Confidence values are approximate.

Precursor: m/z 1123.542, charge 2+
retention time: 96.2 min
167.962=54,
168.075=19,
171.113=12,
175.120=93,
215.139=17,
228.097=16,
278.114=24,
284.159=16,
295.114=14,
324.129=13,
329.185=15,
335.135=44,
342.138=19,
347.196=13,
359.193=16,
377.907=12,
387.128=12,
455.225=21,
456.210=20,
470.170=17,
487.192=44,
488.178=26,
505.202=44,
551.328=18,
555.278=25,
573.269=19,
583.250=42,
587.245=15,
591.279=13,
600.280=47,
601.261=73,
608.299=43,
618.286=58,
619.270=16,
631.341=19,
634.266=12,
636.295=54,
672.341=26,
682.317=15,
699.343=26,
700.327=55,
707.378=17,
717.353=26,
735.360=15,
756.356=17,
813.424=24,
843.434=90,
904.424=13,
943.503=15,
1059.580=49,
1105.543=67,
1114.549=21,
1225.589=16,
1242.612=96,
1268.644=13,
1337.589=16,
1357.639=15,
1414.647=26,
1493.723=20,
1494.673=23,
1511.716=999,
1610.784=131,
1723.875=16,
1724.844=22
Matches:
- YNGSTIVPGDQGVDYETFKR	99%
Modifications: none
Share of listed intensity explained: 67%
Bonds covered: 12 of 19
Source protein: Coactosin-like protein (COTL1, A0A674HIF9)
Precursor neutral mass: 2245.069 Da
Ions assigned: 1511.716 -> y(13) | 1610.784 -> y(14) | 1242.612 -> y(10) | 175.120 -> y(1) | 843.434 -> y(6) | 618.286 -> b(6)-H2O | 636.295 -> b(6) | 335.135 -> b(3) | 505.202 -> b(5)-H2O | 608.299 -> a(6) | 1414.647 -> y(12) | 717.353 -> b(7)-H2O | 278.114 -> b(2) | 1494.673 -> y(13)-NH3 | 1114.549 -> y(9) | 1493.723 -> y(13)-H2O | 551.328 -> y(4) | 756.356 -> y(13)²⁺ | 215.139 -> TI internal | 1225.589 -> y(10)-NH3 | 1723.875 -> y(15) | 619.270 -> b(6)-NH3 | 359.193 -> GSTI internal | 1357.639 -> y(11) | 735.360 -> b(7)

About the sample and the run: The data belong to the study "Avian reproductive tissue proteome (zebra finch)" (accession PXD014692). The sample derives from Taeniopygia guttata. Sample conditions: run type: fraction series; extract: RIPA buffer protein extract, SDS-PAGE in-gel tryptic digest. Proteins were proteolysed with trypsin. Peptides were fragmented with HCD and the spectra were recorded on Q Exactive.